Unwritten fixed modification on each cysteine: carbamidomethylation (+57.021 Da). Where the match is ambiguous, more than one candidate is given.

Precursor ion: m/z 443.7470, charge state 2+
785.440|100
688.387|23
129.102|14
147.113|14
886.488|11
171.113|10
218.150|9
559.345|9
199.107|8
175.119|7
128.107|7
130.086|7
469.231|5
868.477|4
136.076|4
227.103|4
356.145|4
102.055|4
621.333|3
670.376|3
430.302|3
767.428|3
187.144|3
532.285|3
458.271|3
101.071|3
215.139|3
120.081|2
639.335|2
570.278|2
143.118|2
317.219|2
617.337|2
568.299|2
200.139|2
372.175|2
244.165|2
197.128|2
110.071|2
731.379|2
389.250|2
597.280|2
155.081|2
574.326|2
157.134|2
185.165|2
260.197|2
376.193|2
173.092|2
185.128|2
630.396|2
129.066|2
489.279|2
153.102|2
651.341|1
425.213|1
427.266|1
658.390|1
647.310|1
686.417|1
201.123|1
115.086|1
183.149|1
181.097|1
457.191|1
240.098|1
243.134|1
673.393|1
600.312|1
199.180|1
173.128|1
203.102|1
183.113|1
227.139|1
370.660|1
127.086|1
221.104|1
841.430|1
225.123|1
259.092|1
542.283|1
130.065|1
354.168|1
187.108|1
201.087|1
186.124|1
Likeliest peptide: TPEELVAK - confident, 99%
PTMs: none; Theoretical neutral mass: 885.4807 Da; Share of listed intensity explained: 71%; Bonds covered: 7 of 7; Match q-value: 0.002; Stretches of unproven order: none
Ions assigned: 147.113 -> y1 | 218.150 -> y2 | 317.219 -> y3 | 430.302 -> y4 | 559.345 -> y5 | 688.387 -> y6 | 785.440 -> y7 | 199.107 -> b2 | 457.191 -> b4 | 570.278 -> b5 | 129.102 -> y1-H2O | 130.086 -> y1-NH3 | 200.139 -> y2-H2O | 201.123 -> y2-NH3 | 670.376 -> y6-H2O | 767.428 -> y7-H2O | 181.097 -> b2-H2O | 651.341 -> b6-H2O | 171.113 -> a2 | 542.283 -> a5 | 886.488 -> parent | 215.139 -> internal-EL-CO | 225.123 -> internal-EL-H2O | 227.103 -> internal-PE | 243.134 -> internal-EL | 259.092 -> internal-EE | 354.168 -> internal-EEL-H2O | 356.145 -> internal-PEE | 372.175 -> internal-EEL | 469.231 -> internal-PEEL | 568.299 -> internal-PEELV | 639.335 -> internal-PEELVA | 102.055 -> immonium E

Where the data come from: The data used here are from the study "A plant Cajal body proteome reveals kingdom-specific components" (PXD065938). The sample is from Nicotiana benthamiana. The study isolates plant Cajal bodies from Nicotiana benthamiana leaves by fluorescence-activated nuclei and particle sorting of coilin-GFP-labelled particles and profiles them by label-free proteomics against nuclear input and negative-control samples. TurboID proximity labelling with Cajal body proteins as baits, against free TurboID, complements the isolated proteome. The deposited runs are search-engine peak list partitions, each pooling spectra from all samples of one experiment. Experimental condition: material: leaf nuclear fractions and isolated Cajal bodies; extract: fluorescence-activated sorted nuclei and particles, crosslink reversed; method: label-free, Orbitrap Exploris 480, top20 HCD; pooled peak list. Protease: trypsin. Charge deconvolution was applied to those fragments whose charge was readable.